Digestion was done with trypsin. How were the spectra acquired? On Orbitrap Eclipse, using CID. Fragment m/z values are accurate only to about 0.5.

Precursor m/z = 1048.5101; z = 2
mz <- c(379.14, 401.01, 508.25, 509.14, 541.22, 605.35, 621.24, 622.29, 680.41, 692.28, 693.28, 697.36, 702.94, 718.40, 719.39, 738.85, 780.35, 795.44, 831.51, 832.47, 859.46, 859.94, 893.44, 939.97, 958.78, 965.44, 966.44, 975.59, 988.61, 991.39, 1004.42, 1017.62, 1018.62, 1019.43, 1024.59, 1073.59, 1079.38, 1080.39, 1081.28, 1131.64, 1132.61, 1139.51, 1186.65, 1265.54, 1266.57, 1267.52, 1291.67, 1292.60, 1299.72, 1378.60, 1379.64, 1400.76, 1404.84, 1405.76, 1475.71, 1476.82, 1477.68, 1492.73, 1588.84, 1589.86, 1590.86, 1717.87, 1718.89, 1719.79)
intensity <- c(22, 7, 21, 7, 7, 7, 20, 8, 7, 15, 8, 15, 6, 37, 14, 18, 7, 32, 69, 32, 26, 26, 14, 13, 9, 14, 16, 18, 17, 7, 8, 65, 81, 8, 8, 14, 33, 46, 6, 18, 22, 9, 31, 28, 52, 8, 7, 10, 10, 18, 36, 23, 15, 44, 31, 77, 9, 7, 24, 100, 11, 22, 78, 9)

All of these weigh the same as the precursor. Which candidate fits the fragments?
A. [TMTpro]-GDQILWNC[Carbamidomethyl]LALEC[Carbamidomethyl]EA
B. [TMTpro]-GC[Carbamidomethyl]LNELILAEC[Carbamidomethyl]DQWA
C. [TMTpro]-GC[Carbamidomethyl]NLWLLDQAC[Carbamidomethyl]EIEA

(A)
Counting the matched b and y ions gives 18 for A, 1 for B and 4 for C.

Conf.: 0.99
Interpreted peaks: 379.14 (y3 +C[Carbamidomethyl]EA), 508.25 (y4 +E), 621.24 (y5 +L), 692.28 (y6 +A), 965.44 (y8 +C[Carbamidomethyl]L), 1079.38 (y9 +N), 1265.54 (y10 +W), 1378.60 (y11 +L), 605.35 (b3 +[TMTpro]-GDQ), 718.40 (b4 +I), 831.51 (b5 +L), 1017.62 (b6 +W), 1131.64 (b7 +N), 1291.67 (b8 +C[Carbamidomethyl]), 1404.84 (b9 +L), 1475.71 (b10 +A), 1588.84 (b11 +L), 1717.87 (b12 +E), 509.14 (y4 M+1), 622.29 (y5 M+1), 693.28 (y6 M+1), 719.39 (b4 M+1), 832.47 (b5 M+1)